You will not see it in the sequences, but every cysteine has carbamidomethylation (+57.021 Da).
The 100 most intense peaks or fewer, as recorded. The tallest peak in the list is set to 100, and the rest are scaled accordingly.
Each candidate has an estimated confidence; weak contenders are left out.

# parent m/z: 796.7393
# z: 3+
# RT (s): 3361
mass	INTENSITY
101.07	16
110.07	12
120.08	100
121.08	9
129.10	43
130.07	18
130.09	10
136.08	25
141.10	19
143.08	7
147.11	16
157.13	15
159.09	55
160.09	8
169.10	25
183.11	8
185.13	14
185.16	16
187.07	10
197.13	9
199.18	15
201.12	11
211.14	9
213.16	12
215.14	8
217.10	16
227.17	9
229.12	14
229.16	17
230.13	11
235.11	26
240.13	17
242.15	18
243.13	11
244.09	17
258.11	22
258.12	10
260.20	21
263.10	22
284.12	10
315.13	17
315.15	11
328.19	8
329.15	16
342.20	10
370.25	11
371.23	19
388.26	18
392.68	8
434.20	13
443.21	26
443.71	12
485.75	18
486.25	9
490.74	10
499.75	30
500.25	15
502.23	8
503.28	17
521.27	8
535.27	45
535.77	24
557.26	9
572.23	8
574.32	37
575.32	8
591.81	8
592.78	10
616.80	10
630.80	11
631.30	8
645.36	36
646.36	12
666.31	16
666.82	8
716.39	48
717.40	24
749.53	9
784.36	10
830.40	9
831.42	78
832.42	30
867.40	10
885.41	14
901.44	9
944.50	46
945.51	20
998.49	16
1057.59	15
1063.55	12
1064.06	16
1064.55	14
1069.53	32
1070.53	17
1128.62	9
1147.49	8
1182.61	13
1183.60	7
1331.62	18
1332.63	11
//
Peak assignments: y_1 +K (147.11), y_2 +L (260.20), y_3 +Q (388.26), y_4 +D (503.28), y_5 +A (574.32), y_6 +A (645.36), y_7 +A (716.39), y_8 +D (831.42), y_9 +L (944.50), y_10 +L (1057.59), y_11 +A (1128.62), y_21^2 (1063.55), b_2 +FD (263.10), b_5 +PAA (502.23), b_11 (1147.49), b_12^2 +L (630.80), b_13 +A (1331.62), b_13^2 (666.31), y_1-18 (129.10), y_1-17 (130.09), y_3-18 (370.25), y_3-17 (371.23), a_2 (235.11), internal PAA (240.13), internal AAD (258.11), internal DPA (284.12), internal ADQ (315.13), internal AAAD (329.15), internal LLD (342.20), imm Q (101.07), imm F (120.08), imm F+i (121.08), y_5+i (575.32), b_12^2+i (631.30), y_6+i (646.36), b_13^2+i (666.82), y_7+i (717.40), y_8+i (832.42), y_9+i (945.51), y_21^2+i (1064.06), y_21^2+2i (1064.55), b_13+i (1332.63)
Rank 1: FDPAAADRSDTLALLDAAADQLK (confidence 99%)
Modifications: none | Formula: C103H166N28O37 | Error: -0.3 ppm | Cleavages seen: 14 of 22 | Precursor neutral mass: 2387.196 Da | Stretches of unproven order: F1-D2, P3-A5, A6-T11

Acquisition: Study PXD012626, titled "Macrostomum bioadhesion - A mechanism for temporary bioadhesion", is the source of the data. The sample under study is from Macrostomum lignano. The peptides result from digestion with trypsin. The instrument was Q Exactive, and the fragmentation method was HCD.